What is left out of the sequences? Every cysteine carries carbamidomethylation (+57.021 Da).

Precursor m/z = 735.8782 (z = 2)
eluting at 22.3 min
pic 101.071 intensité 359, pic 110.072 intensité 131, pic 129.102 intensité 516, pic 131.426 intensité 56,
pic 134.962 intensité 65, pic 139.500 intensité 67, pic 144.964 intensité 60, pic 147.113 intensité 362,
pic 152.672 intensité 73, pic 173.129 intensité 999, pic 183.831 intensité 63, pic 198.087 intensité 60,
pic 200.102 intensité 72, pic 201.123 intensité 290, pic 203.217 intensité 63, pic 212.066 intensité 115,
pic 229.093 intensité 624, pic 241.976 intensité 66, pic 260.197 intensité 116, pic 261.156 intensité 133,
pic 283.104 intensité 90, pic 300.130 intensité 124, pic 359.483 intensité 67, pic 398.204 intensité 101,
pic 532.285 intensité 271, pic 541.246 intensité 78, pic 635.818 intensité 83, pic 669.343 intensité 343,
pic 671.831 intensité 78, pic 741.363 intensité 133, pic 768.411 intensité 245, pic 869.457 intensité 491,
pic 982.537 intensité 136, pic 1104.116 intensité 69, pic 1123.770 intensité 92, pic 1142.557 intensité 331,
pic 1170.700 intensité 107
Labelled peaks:
147.11,y1
261.16,y3
532.29,y5
669.34,y6
768.41,y7
869.46,y8
982.54,y9
635.82,y11^2
201.12,b2
129.10,y1-H2O
173.13,a2
101.07,immonium Q
110.07,immonium H
Best match: SIQCLTVHRN(+0.98)GGK, probability 0.95
Mods: deamidation on N10; Chemical formula: C60H103N21O20S; Monoisotopic mass: 1469.7409 Da; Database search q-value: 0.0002; Source protein: WD repeat-containing protein 1 (Wdr1, O88342); Protein positions: 322-334; Taxon: Mus musculus; Measured neutral mass: 1469.742 Da

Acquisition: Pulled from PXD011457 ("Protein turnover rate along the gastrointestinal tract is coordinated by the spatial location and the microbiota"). Material from Mus musculus was analysed. Sample details: fraction: SAX fraction pH 11. The peptides result from digestion with trypsin. Ion dissociation was performed by HCD.